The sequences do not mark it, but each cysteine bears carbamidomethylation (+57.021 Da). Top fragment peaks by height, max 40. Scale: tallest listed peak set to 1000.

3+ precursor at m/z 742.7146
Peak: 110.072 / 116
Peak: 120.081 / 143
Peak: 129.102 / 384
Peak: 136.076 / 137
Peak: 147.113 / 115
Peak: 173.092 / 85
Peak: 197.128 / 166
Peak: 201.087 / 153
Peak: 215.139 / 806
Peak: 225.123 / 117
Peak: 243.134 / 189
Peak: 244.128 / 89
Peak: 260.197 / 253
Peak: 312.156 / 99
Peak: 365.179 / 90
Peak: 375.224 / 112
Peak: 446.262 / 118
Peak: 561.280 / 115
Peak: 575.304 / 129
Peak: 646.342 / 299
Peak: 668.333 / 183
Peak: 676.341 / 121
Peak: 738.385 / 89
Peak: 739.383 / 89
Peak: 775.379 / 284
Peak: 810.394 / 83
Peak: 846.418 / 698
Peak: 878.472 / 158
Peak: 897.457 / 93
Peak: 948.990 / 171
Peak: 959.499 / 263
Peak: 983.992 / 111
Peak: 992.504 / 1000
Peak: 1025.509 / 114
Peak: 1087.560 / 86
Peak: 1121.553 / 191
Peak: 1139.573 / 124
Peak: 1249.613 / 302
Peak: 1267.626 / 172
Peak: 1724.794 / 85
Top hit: HGNFEERLRQLEAQLEEK
Probability: 90%
Theoretical neutral mass: 2225.1189 Da; Error: +1.4 ppm; Explained intensity: 37%; Backbone bonds with an ion: 5 of 17; Observed mass: 2225.122 Da
Fragment matches: [(110.072, "Imm-H"), (120.081, "Imm-F"), (129.102, "y1-H2O+"), (147.113, "y1+"), (561.280, "b9-H2O++"), (646.342, "y5+"), (846.418, "y7+"), (959.499, "y8+"), (1087.560, "y9+"), (1121.553, "b9-H2O+"), (1139.573, "b9+"), (1249.613, "b10-H2O+"), (1267.626, "b10+")]

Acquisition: Species in the dataset: Homo sapiens and Mus musculus. The sample: strain: C57BL/6; material: cerebellum; genotype: Sacs knockout; extract: whole tissue lysate (8 M urea); method: Orbitrap Exploris 480. The protein sample was treated with trypsin for digestion. The data were collected using HCD fragmentation.